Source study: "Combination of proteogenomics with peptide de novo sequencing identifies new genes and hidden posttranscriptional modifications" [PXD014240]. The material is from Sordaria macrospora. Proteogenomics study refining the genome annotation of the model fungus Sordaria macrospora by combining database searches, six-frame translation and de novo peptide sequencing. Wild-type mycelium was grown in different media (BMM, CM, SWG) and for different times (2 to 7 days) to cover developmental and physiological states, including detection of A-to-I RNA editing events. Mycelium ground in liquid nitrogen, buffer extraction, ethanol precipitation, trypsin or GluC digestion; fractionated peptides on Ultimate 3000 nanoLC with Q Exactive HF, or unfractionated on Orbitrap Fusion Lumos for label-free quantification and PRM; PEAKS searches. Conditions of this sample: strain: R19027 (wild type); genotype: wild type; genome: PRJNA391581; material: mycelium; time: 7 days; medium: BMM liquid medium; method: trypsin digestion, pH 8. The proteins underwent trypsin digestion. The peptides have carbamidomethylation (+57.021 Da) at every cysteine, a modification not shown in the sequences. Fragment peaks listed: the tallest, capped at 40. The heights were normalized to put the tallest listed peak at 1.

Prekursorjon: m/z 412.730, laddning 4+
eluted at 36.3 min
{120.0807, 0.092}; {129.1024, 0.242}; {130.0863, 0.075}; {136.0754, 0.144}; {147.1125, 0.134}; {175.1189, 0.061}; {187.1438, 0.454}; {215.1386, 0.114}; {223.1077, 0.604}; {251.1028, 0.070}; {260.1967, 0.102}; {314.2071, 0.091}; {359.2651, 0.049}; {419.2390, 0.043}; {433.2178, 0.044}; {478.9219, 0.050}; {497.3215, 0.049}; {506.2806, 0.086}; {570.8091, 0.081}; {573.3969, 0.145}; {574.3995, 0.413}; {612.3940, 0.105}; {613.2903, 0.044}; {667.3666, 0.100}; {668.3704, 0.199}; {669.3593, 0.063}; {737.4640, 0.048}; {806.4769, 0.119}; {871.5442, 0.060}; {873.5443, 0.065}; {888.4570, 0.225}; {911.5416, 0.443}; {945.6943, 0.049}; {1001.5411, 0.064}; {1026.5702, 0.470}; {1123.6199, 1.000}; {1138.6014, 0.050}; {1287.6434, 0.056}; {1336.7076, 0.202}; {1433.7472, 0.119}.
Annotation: 187.14: a2; 129.10: y1-H2O; 888.46: y7; 1336.71: y11; 147.11: y1; 1433.75: y12; 215.14: b2; 120.08: imm(F); 130.09: y1-NH3; 1001.54: y8; 1138.60: y9; 433.22: PPTH internal
ID: TLPPTHIPRPDFEK [0.80]; else none of these [0.20]
Neutral mass: 1646.891 Da